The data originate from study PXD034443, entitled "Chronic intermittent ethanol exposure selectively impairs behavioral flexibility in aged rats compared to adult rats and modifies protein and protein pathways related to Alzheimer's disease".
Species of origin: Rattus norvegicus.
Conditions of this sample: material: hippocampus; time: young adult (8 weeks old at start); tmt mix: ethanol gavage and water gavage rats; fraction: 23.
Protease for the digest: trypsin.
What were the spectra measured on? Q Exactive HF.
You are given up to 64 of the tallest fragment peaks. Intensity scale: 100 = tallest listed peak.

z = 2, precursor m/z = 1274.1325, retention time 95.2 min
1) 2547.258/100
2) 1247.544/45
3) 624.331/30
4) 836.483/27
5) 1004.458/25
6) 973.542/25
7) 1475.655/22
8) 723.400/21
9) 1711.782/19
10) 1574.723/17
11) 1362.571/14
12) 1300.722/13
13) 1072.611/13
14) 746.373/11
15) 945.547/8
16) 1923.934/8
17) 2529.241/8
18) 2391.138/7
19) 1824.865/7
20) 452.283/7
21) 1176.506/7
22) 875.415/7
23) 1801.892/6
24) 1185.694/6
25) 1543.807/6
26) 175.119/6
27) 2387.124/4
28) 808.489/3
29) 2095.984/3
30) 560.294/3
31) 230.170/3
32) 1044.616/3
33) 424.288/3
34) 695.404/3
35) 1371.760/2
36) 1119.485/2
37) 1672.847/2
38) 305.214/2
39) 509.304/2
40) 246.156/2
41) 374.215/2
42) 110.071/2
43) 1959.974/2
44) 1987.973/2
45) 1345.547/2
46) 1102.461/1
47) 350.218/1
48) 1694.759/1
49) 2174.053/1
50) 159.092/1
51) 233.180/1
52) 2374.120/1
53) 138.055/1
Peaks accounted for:
- imm(H), 110.071
- imm(W), 159.092
- y1, 175.119
- y2, 246.156
- tag ion, 305.214
- VLH internal, 350.218
- y3, 374.215
- a1, 424.288
- b1, 452.283
- b2, 509.304
- y4, 560.294
- b3, 624.331
- a4, 695.404
- b4, 723.400
- y5, 746.373
- a5, 808.489
- b5, 836.483
- y6, 875.415
- a6, 945.547
- b6, 973.542
- y7, 1004.458
- a7, 1044.616
- b7, 1072.611
- y8-NH3, 1102.461
- y8, 1119.485
- y9, 1176.506
- b8, 1185.694
- y10, 1247.544
- b9, 1300.722
- y11-NH3, 1345.547
- y11, 1362.571
- b10, 1371.760
- y12, 1475.655
- b12, 1543.807
- y13, 1574.723
- b13, 1672.847
- y14-NH3, 1694.759
- y14, 1711.782
- b14, 1801.892
- y15, 1824.865
- y16, 1923.934
- a15, 1959.974
- b15, 1987.973
- y18, 2095.984
- b16, 2174.053
- precursor, 2547.258
Best hit: [TMTpro]-FGDVLHVIDAGDEEWWQAR 99%
PTMs: a TMTpro tag on the N-terminus; Elemental formula: C110[13C]7H168N28[15N]2O34; Calculated mass: 2546.2515 Da; Intensity explained: 95%; Bond coverage: 18 of 18; Residues the ladder does not order: none